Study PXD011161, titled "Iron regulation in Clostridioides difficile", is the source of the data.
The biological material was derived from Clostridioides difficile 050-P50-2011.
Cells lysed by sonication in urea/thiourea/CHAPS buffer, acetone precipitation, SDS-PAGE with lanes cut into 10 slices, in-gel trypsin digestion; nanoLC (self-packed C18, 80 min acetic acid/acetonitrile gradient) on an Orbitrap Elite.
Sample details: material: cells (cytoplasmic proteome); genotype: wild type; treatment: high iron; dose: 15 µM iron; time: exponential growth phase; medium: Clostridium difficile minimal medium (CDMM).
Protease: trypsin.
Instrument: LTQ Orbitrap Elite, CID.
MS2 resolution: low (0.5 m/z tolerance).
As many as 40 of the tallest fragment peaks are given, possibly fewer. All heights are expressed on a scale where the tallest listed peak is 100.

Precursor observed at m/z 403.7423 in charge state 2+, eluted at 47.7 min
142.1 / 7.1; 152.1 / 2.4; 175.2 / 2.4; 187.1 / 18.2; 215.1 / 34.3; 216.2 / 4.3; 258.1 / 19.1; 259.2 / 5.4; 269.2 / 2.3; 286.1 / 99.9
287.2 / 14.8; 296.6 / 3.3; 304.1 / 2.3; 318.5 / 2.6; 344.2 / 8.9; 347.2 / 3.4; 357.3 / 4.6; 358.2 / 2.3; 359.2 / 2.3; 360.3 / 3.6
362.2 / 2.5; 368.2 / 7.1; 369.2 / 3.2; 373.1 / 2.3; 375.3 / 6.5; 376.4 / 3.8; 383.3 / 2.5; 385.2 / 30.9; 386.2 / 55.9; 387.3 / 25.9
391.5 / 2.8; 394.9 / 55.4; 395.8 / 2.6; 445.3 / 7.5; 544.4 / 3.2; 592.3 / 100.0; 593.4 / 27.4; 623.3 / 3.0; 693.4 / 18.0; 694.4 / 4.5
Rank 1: ITFGALGK [0.85]; else another sequence or form [0.15]
Molecular formula: C38H63N9O10
Calculated mass: 805.4698 Da
Intensity explained: 46%
Bonds covered: 3 of 7
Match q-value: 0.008
Precursor neutral mass: 805.470 Da
Order taken from the database: G4-K8
Peak labels:
187.1 a2 or y2-NH3
215.1 b2
344.2 b3-H2O
347.2 y7^2+
362.2 b3
394.9 prec-H2O^2+
445.3 y5
592.3 y6
593.4 y6 isotope
693.4 y7
694.4 y7 isotope